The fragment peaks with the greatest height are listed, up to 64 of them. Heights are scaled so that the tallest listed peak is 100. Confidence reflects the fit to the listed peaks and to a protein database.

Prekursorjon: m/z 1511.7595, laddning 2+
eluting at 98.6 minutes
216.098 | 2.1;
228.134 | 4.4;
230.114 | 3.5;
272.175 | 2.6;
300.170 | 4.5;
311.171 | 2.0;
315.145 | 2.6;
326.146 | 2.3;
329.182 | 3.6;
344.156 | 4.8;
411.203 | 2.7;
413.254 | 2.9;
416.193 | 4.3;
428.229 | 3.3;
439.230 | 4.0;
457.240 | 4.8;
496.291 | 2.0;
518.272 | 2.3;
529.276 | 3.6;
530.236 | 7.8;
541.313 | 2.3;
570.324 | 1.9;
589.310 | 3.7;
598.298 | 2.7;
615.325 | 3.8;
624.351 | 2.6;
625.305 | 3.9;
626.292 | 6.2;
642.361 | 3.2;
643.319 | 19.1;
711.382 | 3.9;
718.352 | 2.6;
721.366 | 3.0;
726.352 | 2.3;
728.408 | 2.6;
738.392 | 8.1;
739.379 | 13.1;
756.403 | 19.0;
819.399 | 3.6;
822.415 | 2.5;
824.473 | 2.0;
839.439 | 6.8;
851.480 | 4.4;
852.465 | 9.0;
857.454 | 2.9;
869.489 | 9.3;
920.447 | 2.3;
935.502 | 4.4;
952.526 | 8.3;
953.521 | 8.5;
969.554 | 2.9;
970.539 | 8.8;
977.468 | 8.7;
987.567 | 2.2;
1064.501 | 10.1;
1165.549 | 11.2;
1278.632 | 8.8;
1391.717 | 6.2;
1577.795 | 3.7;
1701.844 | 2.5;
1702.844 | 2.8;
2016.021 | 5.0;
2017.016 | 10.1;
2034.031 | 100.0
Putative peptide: GQYVGGAEARINTQWLLTSGTTEANAWK
Confidence in the match: strong
Mods: none
Calculated monoisotopic mass: 3021.4944 Da
Precursor error: +3.3 ppm
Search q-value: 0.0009
From protein: Streptavidin (P22629)
Protein's organism: Streptomyces avidinii
Precursor neutral mass: 3021.504 Da
Cleavage: one end was not made by the enzyme
Fragment assignments:
216.098,internal NT
228.134,internal IN
230.114,internal TQ
272.175,internal WL-CO
300.170,internal WL
311.171,internal INT-H2O
315.145,internal QW
326.146,internal NTQ-H2O
329.182,internal INT
344.156,internal NTQ
413.254,internal WLL
416.193,internal TQW
428.229,internal QWL
457.240,internal INTQ
518.272,y4+
529.276,internal TQWL
530.236,internal NTQW
541.313,internal QWLL
589.310,y5+
718.352,y6+
819.399,y7+
920.447,y8+
977.468,y9+
1064.501,y10+
1165.549,y11+
1278.632,y12+
1391.717,y13+
1577.795,y14+
2016.021,y18-H2O+
2017.016,y18-NH3+
2034.031,y18+

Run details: This sample is of Homo sapiens origin. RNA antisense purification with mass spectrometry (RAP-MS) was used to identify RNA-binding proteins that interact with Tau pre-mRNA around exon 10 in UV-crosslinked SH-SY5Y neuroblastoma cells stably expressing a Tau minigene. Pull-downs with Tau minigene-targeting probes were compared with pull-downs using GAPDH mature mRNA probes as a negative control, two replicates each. Sample details: strain: SH-SY5Y; material: cells; genotype: stably expressing Tau minigene; treatment: Tau minigene pre-mRNA probe pull-down; extract: RNA antisense purification after UV crosslinking. Proteins were subjected to digestion with trypsin. Instrument = Q Exactive HF; fragmentation = HCD.